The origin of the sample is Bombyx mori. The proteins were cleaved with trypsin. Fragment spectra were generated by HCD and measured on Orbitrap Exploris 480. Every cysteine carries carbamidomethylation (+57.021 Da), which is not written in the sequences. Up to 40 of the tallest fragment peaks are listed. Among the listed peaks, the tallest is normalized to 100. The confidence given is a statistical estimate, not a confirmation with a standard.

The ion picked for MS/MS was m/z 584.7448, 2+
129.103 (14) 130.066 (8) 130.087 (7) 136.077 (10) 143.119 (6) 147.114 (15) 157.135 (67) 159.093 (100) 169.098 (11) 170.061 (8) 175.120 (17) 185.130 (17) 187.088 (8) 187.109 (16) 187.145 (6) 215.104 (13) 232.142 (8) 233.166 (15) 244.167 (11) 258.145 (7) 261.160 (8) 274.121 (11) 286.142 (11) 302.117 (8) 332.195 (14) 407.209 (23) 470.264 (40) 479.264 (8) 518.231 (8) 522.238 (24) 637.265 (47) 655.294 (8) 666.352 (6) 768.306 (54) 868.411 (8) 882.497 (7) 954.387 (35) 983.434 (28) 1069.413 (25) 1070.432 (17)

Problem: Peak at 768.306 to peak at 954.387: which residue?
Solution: It works out to 186.081, which fits tryptophan (W) (residue mass 186.079).

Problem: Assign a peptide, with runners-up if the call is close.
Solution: VDWMDDMTR [secure]

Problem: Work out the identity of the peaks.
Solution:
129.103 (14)[none] 130.066 (8)[none] 130.087 (7)[none] 136.077 (10)[none] 143.119 (6)[none] 147.114 (15)[none] 157.135 (67)[none] 159.093 (100)[immonium W] 169.098 (11)[none] 170.061 (8)[none] 175.120 (17)[y1] 185.130 (17)[none] 187.088 (8)[none] 187.109 (16)[a2] 187.145 (6)[none] 215.104 (13)[b2] 232.142 (8)[none] 233.166 (15)[none] 244.167 (11)[none] 258.145 (7)[none] 261.160 (8)[none] 274.121 (11)[internal DW-28] 286.142 (11)[none] 302.117 (8)[internal DW] 332.195 (14)[none] 407.209 (23)[y3] 470.264 (40)[none] 479.264 (8)[none] 518.231 (8)[none] 522.238 (24)[y4] 637.265 (47)[y5] 655.294 (8)[none] 666.352 (6)[none] 768.306 (54)[y6] 868.411 (8)[none] 882.497 (7)[none] 954.387 (35)[y7] 983.434 (28)[none] 1069.413 (25)[y8] 1070.432 (17)[none]
Probable second peptide in the scan: DGLALTLSNDVHGNDGR, charge 3, m/z 585.29; its peaks: y2 = 232.142 | b3 = 286.142 | b5 = 470.264 | y5 = 518.231 | y6 = 655.294 | y9 = 983.434